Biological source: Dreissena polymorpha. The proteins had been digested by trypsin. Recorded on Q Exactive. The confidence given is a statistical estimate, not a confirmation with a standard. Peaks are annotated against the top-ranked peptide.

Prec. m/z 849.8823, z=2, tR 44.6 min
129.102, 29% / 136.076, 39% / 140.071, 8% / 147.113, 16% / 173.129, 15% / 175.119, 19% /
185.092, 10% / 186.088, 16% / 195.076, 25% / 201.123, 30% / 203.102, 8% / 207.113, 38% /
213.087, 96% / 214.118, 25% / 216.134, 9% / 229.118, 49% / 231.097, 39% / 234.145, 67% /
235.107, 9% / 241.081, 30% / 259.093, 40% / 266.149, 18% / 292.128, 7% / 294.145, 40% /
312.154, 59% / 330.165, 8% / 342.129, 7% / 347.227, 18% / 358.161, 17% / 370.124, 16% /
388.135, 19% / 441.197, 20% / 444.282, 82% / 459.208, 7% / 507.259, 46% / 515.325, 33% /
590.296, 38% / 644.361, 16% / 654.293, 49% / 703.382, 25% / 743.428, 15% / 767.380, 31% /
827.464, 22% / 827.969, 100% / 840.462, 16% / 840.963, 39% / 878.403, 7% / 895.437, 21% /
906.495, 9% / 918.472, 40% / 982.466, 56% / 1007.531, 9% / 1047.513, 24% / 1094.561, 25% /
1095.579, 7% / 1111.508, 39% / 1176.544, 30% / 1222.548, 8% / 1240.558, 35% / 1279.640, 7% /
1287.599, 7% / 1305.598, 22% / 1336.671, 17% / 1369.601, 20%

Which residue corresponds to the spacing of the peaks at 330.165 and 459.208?
The residue matching the gap of 129.043 is glutamate (E), residue mass 129.043.

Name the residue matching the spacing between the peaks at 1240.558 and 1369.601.
Delta = 129.043; match: glutamate (E) (residue mass 129.043).

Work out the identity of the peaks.
129.10 is y1-H2O; 147.11 is y1; 203.10 is a2; 213.09 is b2-H2O; 216.13 is y2-H2O; 231.10 is b2; 234.15 is y2; 312.15 is b3-H2O; 330.17 is b3; 347.23 is y3; 358.16 is internal VEE; 370.12 is internal EEE-H2O; 388.14 is internal EEE; 441.20 is b4-H2O; 459.21 is b4; 507.26 is y4; 590.30 is y5-CH4SO; 654.29 is y5; 703.38 is y6-CH4SO; 767.38 is y6; 878.40 is y7-NH3; 895.44 is y7; 918.47 is y8-CH4SO; 982.47 is y8; 1047.51 is y9-CH4SO; 1111.51 is y9; 1222.55 is y10-H2O; 1240.56 is y10; 1305.60 is y11-CH4SO; 1369.60 is y11

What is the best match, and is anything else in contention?
ETVEEESQIM(ox)C(cam)LSK (very high, 99%)
Further peaks fit a co-eluting peptide: AYQGGQSTYVEAPLSK, 2+, precursor 849.92. Ions: 235.11 is b2; 444.28 is y4; 644.36 is y6; 743.43 is y7; 906.50 is y8; 1336.67 is y13